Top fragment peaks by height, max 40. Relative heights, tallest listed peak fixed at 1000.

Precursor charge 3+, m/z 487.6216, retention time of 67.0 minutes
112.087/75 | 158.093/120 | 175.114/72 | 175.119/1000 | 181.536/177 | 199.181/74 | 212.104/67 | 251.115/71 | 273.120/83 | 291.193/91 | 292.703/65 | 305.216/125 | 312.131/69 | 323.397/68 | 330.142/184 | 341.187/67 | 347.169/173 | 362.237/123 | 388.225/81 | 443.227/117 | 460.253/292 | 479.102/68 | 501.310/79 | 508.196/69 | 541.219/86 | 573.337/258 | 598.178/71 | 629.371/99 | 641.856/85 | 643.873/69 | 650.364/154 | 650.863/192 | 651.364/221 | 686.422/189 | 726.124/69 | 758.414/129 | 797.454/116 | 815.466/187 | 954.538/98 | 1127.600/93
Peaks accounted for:
m/z 112.09: imm. R-NH3
m/z 158.09: y(1)-NH3
m/z 175.12: y(1)
m/z 273.12: y(2)-NH3
m/z 305.22: whole tag
m/z 330.14: y(3)-NH3
m/z 347.17: y(3)
m/z 362.24: b(1)
m/z 388.23: b(4)^2
m/z 443.23: y(4)-NH3
m/z 460.25: y(4)
m/z 501.31: b(6)^2
m/z 573.34: y(5)
m/z 629.37: b(3)-NH3
m/z 643.87: b(9)^2
m/z 686.42: y(6)
m/z 758.41: b(4)-NH3
m/z 797.45: y(7)-H2O
m/z 815.47: y(7)
m/z 954.54: y(8)-NH3
ID: [TMTpro]-GQRELIIGDR
Confidence in the match: 99%
Intensity explained: 65%
Bonds covered: 7 of 9
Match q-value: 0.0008

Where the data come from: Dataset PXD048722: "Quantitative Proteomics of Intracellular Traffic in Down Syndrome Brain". Species sampled: Mus musculus. Sample conditions: strain: Ts65Dn x B6C3F1 offspring; material: cerebral cortex synaptic fraction; extract: Triton-insoluble synaptic fraction. Enzyme used for proteolysis: trypsin. Measurements were performed with Orbitrap Fusion as the instrument.